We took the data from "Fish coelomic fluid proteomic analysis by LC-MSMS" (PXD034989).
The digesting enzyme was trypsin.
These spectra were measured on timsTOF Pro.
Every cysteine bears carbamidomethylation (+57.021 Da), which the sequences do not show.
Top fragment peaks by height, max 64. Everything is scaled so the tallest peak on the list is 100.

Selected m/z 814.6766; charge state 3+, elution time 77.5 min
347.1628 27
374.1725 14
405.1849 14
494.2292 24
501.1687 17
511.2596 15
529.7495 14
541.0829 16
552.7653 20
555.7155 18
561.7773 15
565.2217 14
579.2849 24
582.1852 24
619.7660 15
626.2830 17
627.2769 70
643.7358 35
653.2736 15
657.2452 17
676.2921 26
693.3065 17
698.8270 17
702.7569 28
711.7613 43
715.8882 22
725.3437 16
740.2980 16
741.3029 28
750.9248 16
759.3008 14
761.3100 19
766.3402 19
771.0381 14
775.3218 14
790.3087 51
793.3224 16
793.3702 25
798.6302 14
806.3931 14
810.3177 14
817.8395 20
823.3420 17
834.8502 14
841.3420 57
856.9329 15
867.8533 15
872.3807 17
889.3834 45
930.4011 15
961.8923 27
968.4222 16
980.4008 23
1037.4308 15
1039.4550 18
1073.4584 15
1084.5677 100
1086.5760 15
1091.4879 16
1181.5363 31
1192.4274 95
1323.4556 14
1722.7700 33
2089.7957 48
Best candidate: TSYNLNDVLTEM(+15.99)GM(+15.99)TDMFGDR
ID confidence: 90%
Precursor error: -4.3 ppm
Bond coverage: 8 of 20
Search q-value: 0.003
Protein: Thyroxine-binding globulin (LOC116062600, A0A8D0A8G9)
Explained peaks: 347.1628 = y3; 494.2292 = y4; 676.2921 = b6-NH3; 693.3065 = b6; 702.7569 = y12-H2O++; 711.7613 = y12++; 740.2980 = y6; 759.3008 = y13-H2O++; 817.8395 = y14++; 823.3420 = y7-H2O; 841.3420 = y7; 889.3834 = b8-H2O; 980.4008 = y17-NH3++; 1037.4308 = y18-NH3++; 1192.4274 = y10